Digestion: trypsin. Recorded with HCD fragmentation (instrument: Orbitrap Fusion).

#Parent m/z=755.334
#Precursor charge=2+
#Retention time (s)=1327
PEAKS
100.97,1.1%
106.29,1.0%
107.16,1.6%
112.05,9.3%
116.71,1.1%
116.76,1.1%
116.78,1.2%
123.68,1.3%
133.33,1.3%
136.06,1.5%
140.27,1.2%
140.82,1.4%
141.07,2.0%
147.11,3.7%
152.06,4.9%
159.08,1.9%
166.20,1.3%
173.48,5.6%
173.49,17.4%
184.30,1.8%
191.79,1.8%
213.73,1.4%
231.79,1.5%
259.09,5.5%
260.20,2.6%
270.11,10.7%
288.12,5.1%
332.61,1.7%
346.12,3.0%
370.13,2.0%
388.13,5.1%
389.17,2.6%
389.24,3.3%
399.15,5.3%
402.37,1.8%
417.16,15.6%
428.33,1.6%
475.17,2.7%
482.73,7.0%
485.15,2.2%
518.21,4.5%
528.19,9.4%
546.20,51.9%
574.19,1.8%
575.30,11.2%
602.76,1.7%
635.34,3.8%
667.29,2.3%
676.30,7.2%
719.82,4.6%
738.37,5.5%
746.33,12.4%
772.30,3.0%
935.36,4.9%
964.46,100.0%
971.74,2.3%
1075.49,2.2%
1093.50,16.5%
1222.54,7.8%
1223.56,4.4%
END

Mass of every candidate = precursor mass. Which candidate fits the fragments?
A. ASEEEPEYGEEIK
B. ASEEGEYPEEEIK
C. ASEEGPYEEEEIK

A fits best. Matched b and y ions: 17 for A, 10 for B and 10 for C.

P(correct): 99%
Fragment annotation:
141.07 b2-18
147.11 y1
159.08 b2
259.09 internal EE
260.20 y2
270.11 b3-18
288.12 b3
346.12 internal SEE
370.13 internal EEE-18
388.13 internal EEE
389.17 a4
389.24 y3
399.15 b4-18
417.16 b4
475.17 internal SEEE
482.73 y8^2
518.21 a5
528.19 b5-18
546.20 b5
575.30 y5
667.29 y11-18^2
676.30 y11^2
719.82 y12^2
738.37 y6
746.33 precursor-18^2
772.30 b7
935.36 b8
964.46 y8
1075.49 y9-18
1093.50 y9
1222.54 y10